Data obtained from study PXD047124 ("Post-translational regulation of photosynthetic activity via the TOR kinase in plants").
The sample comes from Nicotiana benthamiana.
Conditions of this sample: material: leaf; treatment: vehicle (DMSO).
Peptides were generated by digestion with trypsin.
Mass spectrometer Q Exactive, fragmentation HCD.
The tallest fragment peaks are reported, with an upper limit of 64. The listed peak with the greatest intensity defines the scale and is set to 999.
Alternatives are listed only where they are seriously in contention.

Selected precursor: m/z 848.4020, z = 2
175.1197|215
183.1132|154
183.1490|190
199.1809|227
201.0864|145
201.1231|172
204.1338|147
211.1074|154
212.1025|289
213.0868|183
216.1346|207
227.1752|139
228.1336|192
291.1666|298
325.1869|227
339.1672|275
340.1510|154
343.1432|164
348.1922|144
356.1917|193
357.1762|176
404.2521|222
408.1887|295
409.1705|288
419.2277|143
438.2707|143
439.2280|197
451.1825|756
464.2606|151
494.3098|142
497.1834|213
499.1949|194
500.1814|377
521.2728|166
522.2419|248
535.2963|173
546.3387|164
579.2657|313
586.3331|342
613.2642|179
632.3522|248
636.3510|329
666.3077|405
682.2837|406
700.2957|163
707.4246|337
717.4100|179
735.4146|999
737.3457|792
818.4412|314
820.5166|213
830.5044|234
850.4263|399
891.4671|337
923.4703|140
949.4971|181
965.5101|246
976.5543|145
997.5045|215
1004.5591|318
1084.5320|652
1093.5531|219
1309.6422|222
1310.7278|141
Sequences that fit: unknown